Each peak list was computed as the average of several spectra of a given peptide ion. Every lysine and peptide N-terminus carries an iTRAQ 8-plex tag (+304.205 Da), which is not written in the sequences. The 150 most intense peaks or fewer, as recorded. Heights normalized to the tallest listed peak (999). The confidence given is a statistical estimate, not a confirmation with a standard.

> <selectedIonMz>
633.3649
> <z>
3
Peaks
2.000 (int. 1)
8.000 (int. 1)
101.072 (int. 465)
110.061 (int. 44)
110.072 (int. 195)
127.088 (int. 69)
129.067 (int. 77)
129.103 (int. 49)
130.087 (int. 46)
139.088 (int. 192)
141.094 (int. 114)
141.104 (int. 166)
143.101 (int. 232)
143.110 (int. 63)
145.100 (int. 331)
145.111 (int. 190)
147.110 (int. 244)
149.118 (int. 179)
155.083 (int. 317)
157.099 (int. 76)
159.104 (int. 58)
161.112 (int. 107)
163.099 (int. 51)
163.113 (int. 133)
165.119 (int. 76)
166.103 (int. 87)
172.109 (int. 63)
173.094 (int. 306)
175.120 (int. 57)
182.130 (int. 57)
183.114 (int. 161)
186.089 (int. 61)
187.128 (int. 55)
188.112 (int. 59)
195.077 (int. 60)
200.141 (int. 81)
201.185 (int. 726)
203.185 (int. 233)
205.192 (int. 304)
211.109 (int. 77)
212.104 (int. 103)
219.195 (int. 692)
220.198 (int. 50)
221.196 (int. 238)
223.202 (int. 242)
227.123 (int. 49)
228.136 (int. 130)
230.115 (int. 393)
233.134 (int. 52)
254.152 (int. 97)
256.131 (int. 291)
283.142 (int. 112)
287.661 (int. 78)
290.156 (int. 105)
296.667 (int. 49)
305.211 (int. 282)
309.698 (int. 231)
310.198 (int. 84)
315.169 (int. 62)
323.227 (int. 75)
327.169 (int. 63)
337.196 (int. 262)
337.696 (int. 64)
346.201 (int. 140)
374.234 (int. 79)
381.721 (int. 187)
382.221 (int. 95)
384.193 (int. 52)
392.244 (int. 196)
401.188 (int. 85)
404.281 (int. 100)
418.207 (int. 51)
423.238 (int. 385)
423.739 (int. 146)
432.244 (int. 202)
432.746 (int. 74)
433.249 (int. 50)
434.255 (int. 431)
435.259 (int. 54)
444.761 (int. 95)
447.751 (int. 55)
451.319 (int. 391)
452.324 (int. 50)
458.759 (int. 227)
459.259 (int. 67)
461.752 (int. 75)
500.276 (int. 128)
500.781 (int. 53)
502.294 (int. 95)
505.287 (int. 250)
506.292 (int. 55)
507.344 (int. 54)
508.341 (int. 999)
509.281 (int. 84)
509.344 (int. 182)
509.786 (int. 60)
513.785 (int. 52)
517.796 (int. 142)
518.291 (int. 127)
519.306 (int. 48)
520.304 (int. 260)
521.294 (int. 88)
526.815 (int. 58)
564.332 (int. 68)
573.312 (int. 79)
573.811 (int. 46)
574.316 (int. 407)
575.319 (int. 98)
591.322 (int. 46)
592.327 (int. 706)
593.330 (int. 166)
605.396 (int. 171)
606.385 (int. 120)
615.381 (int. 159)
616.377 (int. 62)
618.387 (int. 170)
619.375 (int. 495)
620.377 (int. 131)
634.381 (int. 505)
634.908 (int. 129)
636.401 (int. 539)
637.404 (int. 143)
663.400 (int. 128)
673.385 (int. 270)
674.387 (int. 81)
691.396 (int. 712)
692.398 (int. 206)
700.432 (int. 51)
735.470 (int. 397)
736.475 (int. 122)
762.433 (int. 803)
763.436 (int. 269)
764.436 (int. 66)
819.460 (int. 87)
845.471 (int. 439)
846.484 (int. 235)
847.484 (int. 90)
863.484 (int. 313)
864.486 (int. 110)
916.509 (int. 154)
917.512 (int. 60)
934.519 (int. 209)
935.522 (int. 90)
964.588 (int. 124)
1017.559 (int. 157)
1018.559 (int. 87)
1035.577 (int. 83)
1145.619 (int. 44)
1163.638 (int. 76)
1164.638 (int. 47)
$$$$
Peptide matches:
1. EASVATATQVQGK (0.99)
Theoretical neutral mass: 1897.0730 Da
Explained intensity: 45%
Residues whose order the peaks leave open: none
Fragment matches: 101.072 = immonium Q | 305.211 = whole tag | 434.255 = b1 | 435.259 = b1 isotope | 451.319 = y1 | 452.324 = y1 isotope | 505.287 = b2 | 506.292 = b2 isotope | 508.341 = y2 | 509.344 = y2 isotope | 564.332 = a3 | 574.316 = b3-H2O | 575.319 = b3-H2O isotope | 592.327 = b3 | 593.330 = b3 isotope | 618.387 = y3-H2O | 619.375 = y3-NH3 | 620.377 = y3-NH3 isotope | 636.401 = y3 | 637.404 = y3 isotope | 663.400 = a4 | 673.385 = b4-H2O | 674.387 = b4-H2O isotope | 691.396 = b4 | 692.398 = b4 isotope | 735.470 = y4 | 736.475 = y4 isotope | 762.433 = b5 | 763.436 = b5 isotope | 764.436 = b5 2nd isotope | 845.471 = b6-H2O | 846.484 = b6-H2O isotope | 847.484 = b6-H2O 2nd isotope | 863.484 = b6 | 864.486 = b6 isotope | 916.509 = b7-H2O | 917.512 = b7-H2O isotope | 934.519 = b7 | 935.522 = b7 isotope | 964.588 = y6 | 1017.559 = b8-H2O | 1018.559 = b8-H2O isotope | 1035.577 = b8 | 1145.619 = b9-H2O | 1163.638 = b9 | 1164.638 = b9 isotope

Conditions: The sample was prepared from Escherichia coli. The experiment used HCD for fragmentation.